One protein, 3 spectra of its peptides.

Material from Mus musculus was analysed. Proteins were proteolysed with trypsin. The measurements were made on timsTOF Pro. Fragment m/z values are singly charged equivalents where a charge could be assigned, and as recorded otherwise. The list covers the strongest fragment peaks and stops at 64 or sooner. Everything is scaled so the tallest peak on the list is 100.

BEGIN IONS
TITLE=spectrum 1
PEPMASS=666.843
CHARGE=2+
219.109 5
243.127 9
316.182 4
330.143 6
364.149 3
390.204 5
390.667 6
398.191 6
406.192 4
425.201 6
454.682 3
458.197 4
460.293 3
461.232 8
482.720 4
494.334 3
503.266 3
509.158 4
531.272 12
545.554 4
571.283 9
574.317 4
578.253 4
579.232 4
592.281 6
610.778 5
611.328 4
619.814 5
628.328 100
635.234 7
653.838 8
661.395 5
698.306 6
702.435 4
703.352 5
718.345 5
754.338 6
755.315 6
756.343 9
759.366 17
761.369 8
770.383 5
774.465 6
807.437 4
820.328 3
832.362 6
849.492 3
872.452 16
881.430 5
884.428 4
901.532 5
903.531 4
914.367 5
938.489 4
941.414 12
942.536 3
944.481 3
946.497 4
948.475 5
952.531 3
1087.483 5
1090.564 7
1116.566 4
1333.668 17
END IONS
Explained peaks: 390.20 -> b3, 425.20 -> int PPTE, 461.23 -> b4, 531.27 -> y5, 574.32 -> b5, 628.33 -> y6, 759.37 -> y7, 872.45 -> y8, 1090.56 -> y10
Putative peptide: LEFALMPPTEGK (confident, 99%)

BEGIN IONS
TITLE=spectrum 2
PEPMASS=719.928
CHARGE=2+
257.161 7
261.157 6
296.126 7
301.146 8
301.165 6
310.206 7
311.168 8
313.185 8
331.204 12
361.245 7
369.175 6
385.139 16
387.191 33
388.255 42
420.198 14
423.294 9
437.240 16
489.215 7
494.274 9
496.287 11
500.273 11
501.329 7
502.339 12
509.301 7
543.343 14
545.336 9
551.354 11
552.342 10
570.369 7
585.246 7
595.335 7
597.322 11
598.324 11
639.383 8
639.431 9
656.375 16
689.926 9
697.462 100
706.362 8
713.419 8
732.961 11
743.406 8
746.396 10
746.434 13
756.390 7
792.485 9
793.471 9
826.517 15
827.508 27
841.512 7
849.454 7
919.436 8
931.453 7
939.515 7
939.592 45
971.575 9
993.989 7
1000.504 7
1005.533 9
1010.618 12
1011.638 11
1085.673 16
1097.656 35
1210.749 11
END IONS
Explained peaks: 257.16 -> y2-H2O, 387.19 -> int DLSA, 388.26 -> y3, 500.27 -> b5, 551.35 -> int PVLLQ, 595.34 -> b6-H2O, 697.46 -> y6, 826.52 -> y7, 939.59 -> y8, 1010.62 -> y9, 1097.66 -> y10, 1210.75 -> y11
Putative peptide: LDLSALEPVLLQK (confident, 99%)

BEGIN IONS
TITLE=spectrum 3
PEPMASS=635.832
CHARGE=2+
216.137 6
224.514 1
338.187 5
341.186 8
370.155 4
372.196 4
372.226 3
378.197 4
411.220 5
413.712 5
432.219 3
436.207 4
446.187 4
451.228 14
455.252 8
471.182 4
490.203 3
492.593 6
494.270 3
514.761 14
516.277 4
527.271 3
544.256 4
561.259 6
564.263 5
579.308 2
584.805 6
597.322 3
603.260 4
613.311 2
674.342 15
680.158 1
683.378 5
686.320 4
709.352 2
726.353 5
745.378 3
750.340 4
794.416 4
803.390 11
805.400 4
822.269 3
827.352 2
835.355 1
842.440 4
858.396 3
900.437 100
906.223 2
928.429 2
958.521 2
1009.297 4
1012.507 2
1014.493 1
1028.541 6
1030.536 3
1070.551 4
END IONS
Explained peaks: 411.22 -> b7-H2O²⁺, 432.22 -> y3, 561.26 -> y4, 579.31 -> b5-H2O, 597.32 -> b5, 674.34 -> y5, 803.39 -> y6, 900.44 -> y7, 1028.54 -> y8
Putative peptide: LEKPELEEQR (confident, 99%)

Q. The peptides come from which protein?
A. Dynein, axonemal, heavy chain 6 (Dnah6, E9Q0B6).